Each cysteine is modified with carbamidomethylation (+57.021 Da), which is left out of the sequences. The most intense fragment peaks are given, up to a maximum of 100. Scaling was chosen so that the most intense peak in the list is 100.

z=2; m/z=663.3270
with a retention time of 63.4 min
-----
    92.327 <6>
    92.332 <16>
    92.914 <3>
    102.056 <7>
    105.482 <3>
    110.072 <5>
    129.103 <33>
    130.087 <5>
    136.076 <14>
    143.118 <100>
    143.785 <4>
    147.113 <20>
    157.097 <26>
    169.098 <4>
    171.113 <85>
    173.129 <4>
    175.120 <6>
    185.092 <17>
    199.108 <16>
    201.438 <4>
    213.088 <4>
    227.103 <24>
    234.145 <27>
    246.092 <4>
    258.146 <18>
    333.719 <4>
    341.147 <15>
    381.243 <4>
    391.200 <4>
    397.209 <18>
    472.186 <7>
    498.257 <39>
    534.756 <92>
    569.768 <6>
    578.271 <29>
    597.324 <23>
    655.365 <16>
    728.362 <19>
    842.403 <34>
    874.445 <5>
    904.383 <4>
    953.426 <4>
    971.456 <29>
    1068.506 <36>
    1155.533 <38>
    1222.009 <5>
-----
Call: AVSPENMVTYSK
Estimated probability: 99%
Other candidates: none in contention
Formula: C57H92N14O20S | Mass error: +4.6 ppm | Share of listed intensity explained: 87% | Bond coverage: 10 of 11 | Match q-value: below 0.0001 | Protein match: OX-2 membrane glycoprotein (Cd200, O54901) | Residues: 69-80 | Organism: Mus musculus | Neutral mass: 1324.639 Da | Residues whose order the peaks leave open: A1-V2
Explained peaks: immonium E at 102.056; y1-H2O at 129.103; y1-NH3 at 130.087; immonium Y at 136.076; a2 at 143.118; y1 at 147.113; internal-SP-CO at 157.097; b2 at 171.113; internal-SP at 185.092; internal-PE-CO at 199.108; internal-PE at 227.103; y2 at 234.145; internal-NM at 246.092; b3 at 258.146; internal-PEN at 341.147; y3 at 397.209; internal-PENM at 472.186; y4 at 498.257; y9++ at 534.756; y10++ at 578.271; y5 at 597.324; y6 at 728.362; y7 at 842.403; y8 at 971.456; y9 at 1068.506; y10 at 1155.533

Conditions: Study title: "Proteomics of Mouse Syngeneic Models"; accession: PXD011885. Organism(s): Mus musculus. Sample conditions: strain: A20; tumor type: B cell lymphoma; extract: membrane-enriched fraction. Digestion enzyme: trypsin. The measurements used Q Exactive as the mass spectrometer and HCD for fragmentation.